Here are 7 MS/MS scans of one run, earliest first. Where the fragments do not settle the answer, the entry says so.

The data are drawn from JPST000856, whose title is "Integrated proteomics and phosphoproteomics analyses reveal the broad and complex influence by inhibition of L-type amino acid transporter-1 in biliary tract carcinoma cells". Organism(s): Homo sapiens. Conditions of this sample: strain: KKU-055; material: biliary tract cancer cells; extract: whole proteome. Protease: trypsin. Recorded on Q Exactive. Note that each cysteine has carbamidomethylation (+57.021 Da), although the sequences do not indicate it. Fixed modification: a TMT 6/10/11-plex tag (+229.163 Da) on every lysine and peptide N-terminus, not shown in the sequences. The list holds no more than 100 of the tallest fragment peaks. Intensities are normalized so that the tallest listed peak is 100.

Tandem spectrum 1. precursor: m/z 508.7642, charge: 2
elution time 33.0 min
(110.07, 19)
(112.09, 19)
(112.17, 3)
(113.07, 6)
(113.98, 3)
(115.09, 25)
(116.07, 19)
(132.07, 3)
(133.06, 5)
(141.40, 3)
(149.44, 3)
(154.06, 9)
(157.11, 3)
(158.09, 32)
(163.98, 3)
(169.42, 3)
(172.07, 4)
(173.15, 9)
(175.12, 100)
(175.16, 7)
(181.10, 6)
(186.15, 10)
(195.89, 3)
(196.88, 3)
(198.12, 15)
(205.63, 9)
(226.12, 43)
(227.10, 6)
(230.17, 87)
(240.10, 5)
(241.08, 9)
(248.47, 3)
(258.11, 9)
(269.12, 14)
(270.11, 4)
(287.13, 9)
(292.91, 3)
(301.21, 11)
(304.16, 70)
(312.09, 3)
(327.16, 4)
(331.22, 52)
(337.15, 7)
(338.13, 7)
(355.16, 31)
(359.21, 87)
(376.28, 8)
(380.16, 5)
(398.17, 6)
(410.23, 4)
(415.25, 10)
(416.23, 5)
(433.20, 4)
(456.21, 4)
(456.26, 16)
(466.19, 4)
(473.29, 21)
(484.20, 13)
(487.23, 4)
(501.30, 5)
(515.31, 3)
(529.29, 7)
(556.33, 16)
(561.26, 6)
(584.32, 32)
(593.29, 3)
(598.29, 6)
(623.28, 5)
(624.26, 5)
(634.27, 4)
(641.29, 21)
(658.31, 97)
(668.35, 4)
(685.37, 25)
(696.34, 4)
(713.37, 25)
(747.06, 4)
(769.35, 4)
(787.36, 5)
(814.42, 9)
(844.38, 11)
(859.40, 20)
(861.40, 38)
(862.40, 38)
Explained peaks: 175.12 y1 +R | 304.16 y2 +E | 433.20 y3 +E | 561.26 y5 +GA | 658.31 y6 +P | 359.21 b1 +E | 456.26 b2 +P | 584.32 b4 +GA | 713.37 b5 +E | 157.11 y1-H2O | 158.09 y1-NH3 | 287.13 y2-NH3 | 641.29 y6-NH3 | 331.22 a1 | 556.33 a4 | 685.37 a5 | 226.12 int(PGA) | 240.10 int(GAE-H2O) | 258.11 int(GAE) | 355.16 int(PGAE) | 484.20 int(PGAEE) | 112.09 immonium R-NH3 | 230.17 cleaved tag
Plausible peptides: {"EPGAEER": "35%"}
Neutral mass: 1015.514 Da

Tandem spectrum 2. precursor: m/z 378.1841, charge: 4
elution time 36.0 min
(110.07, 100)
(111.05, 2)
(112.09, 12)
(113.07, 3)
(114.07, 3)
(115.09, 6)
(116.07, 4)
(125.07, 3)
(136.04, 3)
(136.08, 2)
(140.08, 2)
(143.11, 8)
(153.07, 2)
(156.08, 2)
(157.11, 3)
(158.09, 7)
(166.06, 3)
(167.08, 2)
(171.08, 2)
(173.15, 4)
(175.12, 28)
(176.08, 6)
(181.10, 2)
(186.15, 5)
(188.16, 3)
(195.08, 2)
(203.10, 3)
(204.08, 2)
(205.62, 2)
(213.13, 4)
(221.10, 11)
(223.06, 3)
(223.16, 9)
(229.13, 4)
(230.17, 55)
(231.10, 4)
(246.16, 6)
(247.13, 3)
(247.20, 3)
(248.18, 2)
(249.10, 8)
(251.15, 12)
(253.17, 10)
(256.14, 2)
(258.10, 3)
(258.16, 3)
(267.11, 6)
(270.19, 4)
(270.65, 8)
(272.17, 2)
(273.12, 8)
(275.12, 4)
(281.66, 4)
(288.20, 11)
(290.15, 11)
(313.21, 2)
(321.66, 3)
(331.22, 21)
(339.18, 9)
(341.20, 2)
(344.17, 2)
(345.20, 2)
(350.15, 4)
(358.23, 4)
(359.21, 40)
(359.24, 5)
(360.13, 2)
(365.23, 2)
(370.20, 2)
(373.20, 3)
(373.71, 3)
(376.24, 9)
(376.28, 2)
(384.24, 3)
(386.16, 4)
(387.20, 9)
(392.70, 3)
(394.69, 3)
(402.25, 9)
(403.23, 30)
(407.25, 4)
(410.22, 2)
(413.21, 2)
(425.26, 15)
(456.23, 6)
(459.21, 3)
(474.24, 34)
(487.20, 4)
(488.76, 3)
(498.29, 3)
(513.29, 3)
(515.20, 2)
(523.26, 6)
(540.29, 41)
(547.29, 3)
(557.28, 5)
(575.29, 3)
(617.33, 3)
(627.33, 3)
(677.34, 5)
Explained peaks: -
Plausible peptides: not identified
Neutral mass: 1508.707 Da

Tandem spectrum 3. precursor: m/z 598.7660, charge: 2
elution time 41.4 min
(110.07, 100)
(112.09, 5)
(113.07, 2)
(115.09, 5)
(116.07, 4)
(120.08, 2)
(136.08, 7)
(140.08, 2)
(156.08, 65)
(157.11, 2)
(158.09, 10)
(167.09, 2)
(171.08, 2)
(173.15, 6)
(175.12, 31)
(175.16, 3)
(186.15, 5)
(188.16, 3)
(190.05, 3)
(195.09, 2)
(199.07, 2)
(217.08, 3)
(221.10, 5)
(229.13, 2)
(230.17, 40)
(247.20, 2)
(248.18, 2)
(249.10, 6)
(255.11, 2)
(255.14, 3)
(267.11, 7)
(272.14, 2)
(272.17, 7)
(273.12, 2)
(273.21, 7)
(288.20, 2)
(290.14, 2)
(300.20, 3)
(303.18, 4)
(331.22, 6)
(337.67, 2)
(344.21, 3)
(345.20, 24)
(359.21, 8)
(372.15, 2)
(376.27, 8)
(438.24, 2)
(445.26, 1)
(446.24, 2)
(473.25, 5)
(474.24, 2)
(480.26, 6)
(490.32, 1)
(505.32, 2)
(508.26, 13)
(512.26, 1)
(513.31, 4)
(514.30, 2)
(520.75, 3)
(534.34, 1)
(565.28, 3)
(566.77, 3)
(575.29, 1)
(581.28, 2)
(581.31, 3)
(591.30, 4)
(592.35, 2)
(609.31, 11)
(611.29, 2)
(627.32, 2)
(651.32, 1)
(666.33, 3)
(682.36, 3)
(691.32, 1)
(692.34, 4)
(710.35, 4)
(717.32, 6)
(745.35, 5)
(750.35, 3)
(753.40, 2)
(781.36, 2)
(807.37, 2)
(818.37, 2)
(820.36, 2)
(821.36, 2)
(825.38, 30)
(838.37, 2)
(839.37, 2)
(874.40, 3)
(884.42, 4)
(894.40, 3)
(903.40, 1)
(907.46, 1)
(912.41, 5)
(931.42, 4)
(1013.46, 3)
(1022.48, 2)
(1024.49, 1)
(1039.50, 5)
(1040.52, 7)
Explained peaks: 156.08 y1 +H | 372.15 y3 +SE | 345.20 b1 +D | 508.26 b2 +Y | 609.31 b3 +T | 710.35 b4 +T | 825.38 b5 +D | 912.41 b6 +S | 267.11 y2-H2O | 591.30 b3-H2O | 692.34 b4-H2O | 807.37 b5-H2O | 894.40 b6-H2O | 480.26 a2 | 581.31 a3 | 682.36 a4 | 884.42 a6 | 199.07 int(TD-H2O) | 217.08 int(TD) | 110.07 immonium H | 136.08 immonium Y | 230.17 cleaved tag
Plausible peptides: {"DYTTDSEH": "90%"}
Theoretical neutral mass: 1195.5196 Da
Organism: Homo sapiens
Neutral mass: 1195.517 Da

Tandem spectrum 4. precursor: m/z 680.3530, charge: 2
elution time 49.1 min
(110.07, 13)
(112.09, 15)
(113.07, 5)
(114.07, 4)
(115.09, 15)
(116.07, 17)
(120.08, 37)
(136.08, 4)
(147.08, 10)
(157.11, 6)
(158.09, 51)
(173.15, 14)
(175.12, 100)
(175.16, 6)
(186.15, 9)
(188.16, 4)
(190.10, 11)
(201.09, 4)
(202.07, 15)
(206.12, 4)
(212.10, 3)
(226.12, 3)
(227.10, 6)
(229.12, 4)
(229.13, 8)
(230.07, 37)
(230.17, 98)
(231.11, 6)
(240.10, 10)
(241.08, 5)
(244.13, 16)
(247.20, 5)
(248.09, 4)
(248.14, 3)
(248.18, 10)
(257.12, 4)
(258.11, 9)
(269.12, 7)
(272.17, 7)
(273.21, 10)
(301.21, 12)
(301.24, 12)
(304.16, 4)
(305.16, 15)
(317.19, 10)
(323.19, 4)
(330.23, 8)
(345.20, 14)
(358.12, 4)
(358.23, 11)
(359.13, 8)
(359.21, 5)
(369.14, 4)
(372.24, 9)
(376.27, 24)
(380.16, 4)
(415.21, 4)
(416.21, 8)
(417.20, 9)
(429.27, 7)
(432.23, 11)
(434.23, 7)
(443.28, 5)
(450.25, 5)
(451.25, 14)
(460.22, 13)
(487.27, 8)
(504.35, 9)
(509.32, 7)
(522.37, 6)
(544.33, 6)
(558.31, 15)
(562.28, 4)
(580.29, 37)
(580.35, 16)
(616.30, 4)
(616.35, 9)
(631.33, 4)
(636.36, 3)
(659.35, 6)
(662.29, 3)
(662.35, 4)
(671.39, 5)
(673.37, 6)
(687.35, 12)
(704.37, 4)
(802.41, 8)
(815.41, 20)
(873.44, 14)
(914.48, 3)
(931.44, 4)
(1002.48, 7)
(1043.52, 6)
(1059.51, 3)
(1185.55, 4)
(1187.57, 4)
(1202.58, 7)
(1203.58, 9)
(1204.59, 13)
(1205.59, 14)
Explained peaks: 175.12 y1 +R | 317.19 y3 +AA | 673.37 y6 +QVE | 802.41 y7 +E | 931.44 y8 +E | 1002.48 y9 +A | 358.23 b1 +Q | 429.27 b2 +A | 558.31 b3 +E | 687.35 b4 +E | 815.41 b5 +Q | 914.48 b6 +V | 1043.52 b7 +E | 157.11 y1-H2O | 158.09 y1-NH3 | 229.13 y2-NH3 | 330.23 a1 | 659.35 a4 | 112.09 immonium R-NH3 | 230.17 cleaved tag
Plausible peptides: {"QAEEQVEAAR": "80%"}
Neutral mass: 1358.691 Da

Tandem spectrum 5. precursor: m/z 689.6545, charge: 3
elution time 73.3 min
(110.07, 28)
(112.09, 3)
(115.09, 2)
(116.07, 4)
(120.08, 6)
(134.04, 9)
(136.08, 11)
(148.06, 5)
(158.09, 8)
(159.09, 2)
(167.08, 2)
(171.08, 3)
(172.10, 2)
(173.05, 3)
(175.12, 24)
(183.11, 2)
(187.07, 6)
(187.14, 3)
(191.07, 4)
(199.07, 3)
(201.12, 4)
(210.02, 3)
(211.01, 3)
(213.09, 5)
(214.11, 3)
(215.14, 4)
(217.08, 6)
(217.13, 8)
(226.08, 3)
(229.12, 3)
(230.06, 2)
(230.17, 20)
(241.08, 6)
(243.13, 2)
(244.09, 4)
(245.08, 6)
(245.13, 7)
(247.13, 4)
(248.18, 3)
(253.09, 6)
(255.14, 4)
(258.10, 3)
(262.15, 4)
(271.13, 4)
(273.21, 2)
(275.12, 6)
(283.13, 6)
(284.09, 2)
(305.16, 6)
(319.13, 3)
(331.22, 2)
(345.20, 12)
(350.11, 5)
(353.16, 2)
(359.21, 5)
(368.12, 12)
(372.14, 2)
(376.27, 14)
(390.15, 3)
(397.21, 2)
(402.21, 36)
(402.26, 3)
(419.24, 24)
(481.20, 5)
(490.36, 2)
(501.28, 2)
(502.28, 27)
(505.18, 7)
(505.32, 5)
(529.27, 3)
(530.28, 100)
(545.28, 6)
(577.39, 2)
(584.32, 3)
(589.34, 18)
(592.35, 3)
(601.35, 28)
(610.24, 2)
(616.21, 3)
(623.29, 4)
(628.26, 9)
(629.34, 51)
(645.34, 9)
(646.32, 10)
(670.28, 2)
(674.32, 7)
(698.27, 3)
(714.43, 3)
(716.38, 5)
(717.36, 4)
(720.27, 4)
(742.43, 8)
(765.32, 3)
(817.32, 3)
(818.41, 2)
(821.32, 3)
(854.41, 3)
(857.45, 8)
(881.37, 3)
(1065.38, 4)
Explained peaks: -
Plausible peptides: unknown
Neutral mass: 2065.942 Da

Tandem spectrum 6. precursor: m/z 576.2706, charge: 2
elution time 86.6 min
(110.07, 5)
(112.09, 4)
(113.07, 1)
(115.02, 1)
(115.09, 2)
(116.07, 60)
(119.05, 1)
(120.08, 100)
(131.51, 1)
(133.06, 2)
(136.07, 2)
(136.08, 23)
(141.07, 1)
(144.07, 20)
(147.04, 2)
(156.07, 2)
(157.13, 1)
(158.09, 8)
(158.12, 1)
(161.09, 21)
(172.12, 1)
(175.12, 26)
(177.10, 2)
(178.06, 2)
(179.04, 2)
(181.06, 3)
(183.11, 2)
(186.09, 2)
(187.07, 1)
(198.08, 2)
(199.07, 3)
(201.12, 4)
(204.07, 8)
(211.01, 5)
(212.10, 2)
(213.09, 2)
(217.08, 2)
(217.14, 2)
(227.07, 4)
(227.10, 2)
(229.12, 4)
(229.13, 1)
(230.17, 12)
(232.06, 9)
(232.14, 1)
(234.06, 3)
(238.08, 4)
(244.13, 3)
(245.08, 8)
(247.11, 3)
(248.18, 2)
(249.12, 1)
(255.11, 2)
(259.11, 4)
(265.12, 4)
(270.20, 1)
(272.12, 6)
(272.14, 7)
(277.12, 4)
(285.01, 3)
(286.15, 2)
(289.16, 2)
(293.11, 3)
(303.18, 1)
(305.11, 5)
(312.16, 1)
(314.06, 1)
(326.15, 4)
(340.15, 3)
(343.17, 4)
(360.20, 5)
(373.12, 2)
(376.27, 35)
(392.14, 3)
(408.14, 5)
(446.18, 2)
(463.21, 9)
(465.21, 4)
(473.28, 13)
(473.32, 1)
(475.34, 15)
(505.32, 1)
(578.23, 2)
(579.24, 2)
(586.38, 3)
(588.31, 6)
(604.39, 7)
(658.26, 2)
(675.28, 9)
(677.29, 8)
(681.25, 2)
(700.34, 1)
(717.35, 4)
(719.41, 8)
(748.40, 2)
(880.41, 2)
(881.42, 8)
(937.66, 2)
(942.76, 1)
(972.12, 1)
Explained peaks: -
Plausible peptides: unknown
Neutral mass: 1150.527 Da

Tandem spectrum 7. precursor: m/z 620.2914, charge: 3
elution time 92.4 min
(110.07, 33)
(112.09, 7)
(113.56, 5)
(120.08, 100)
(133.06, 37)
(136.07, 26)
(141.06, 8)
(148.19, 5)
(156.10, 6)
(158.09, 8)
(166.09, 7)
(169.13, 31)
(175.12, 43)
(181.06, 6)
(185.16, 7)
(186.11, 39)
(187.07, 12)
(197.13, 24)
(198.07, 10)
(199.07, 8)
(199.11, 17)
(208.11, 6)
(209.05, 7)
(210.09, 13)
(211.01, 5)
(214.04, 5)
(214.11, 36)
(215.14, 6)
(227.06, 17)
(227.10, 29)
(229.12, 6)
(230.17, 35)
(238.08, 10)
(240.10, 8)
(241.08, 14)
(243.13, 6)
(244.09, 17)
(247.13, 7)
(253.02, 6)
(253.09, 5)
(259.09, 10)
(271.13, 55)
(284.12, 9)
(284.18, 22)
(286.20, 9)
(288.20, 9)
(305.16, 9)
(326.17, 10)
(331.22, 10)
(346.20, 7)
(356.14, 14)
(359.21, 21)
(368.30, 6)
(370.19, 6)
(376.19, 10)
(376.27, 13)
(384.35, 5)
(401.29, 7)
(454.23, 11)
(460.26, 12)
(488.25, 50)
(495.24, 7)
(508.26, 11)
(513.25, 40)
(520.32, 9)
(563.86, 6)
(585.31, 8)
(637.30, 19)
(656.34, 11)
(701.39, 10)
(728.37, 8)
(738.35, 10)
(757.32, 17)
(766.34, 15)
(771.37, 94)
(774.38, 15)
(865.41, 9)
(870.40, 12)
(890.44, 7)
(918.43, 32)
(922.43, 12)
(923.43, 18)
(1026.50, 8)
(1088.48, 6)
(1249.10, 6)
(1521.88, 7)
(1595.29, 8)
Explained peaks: 133.06 y1 +N | 1088.48 y9 | 359.21 b1 +E | 488.25 b2 +E | 585.31 b3 +P | 656.34 b4 +A | 771.37 b5 +D | 918.43 b6 +F | 244.09 y2-H2O | 331.22 a1 | 460.26 a2 | 890.44 a6 | 284.12 int(PAD) | 326.17 int(PVE) | 356.14 int(PEE) | 454.23 int(PVEQ) | 120.08 immonium F | 230.17 cleaved tag
Plausible peptides: {"EEPADFPVEQPEEN": "65%"}
Neutral mass: 1857.852 Da